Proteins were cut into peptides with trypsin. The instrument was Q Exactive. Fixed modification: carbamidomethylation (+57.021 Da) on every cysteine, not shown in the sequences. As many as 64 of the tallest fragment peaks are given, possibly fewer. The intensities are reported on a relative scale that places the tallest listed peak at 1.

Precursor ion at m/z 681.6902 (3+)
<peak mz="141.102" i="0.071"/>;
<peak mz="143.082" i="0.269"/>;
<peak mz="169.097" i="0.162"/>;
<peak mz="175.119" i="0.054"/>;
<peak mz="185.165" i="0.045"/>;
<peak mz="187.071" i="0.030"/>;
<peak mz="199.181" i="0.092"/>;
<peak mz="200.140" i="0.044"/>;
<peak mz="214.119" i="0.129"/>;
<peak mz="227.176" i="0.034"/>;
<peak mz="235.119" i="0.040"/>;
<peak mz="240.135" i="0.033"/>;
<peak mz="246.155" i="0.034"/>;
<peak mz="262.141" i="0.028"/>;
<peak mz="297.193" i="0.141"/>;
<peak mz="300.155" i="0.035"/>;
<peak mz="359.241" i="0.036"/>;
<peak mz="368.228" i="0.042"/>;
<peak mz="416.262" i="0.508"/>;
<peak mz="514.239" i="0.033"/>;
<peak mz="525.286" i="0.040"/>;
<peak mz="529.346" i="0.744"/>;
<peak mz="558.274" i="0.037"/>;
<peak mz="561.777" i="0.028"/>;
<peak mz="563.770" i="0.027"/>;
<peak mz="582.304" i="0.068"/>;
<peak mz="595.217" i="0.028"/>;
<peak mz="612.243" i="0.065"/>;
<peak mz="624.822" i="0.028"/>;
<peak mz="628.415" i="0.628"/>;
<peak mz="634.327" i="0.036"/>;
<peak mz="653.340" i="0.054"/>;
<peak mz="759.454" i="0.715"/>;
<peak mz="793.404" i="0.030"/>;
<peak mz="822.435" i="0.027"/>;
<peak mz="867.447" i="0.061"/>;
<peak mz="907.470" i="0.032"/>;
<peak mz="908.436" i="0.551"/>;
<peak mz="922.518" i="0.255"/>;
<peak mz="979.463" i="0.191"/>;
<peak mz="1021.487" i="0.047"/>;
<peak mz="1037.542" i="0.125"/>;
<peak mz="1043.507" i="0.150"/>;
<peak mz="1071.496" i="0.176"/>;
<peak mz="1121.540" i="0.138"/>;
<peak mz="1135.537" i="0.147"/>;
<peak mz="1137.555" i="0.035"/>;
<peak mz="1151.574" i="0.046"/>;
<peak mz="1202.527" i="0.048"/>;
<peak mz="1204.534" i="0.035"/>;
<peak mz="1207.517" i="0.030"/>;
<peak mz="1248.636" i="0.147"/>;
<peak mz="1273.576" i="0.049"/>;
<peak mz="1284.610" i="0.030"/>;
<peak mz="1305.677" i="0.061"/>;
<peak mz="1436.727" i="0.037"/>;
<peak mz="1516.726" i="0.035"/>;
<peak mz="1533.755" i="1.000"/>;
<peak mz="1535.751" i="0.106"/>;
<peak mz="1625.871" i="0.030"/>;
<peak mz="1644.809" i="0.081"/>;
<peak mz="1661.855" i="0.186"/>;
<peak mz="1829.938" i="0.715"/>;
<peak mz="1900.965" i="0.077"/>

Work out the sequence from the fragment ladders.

Precursor m/z 681.6902, charge 3+, neutral mass 2042.049 Da.

y series | from C-terminus | start H2O + H+ (19.018):
y1 175.119: +156.101 = R
y2 246.155: +71.036 = A
y3 359.241: +113.086 = L/I
y4 416.262: +57.021 = G
y5 529.346: +113.084 = L/I
y6 628.415: +99.069 = V
y7 759.454: +131.039 = M
y8 922.518: +163.064 = Y
y9 1037.542: +115.024 = D
y10 1151.574: +114.032 = N
y11 1248.636: +97.062 = P
y12 1305.677: +57.041 = G
y13 1436.727: +131.050 = M
y15 1661.855: +225.128 = a mass that would fit K + P, or P + Q
y17 1829.938: +168.083 = a mass that would fit A + P
y18 1900.965: +71.027 = A
From the last y ion up to MH+: 142.09 = tentatively A + A

For the b series, read from the N-terminus and start from a proton (1.007):
b2 143.082: +142.075 = tentatively A + A
b3 214.119: +71.037 = A
b 1121.540: +907.421 = residues left unassigned
b 1284.610: +163.070 = Y

From these steps alone: <gap 142.075>A<gap 168.083><gap 225.128>MGPNDYMVLGLAR. L is written for L/I.

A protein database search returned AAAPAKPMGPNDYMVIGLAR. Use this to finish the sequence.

- AA: calculated 142.074, observed 142.075
- PA: calculated 168.090, observed 168.083
- KP: calculated 225.148, observed 225.128
The whole peptide comes to 2042.044 Da, against 2042.049 measured.

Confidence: confident, 99%
Labelled peaks:
int(AP-CO) 141.10
b2 143.08
int(AP) 169.10
y1 175.12
int(AK) 200.14
b3 214.12
int(AAP) 240.14
y2 246.16
int(PAK) 297.19
y3 359.24
int(APAK) 368.23
y4 416.26
int(PAKPM) 525.29
y5 529.35
int(PAKPMG) 582.30
int(PMGPND) 612.24
y11++ 624.82
y6 628.42
y18+++ 634.33
y12++ 653.34
y7 759.45
y15-H2O++ 822.44
y8 922.52
y9 1037.54
b12 1121.54
y10 1151.57
y11 1248.64
b13 1284.61
y12 1305.68
y13 1436.73
y14-NH3 1516.73
y14 1533.76
y15-NH3 1644.81
y15 1661.86
y17 1829.94
y18 1900.97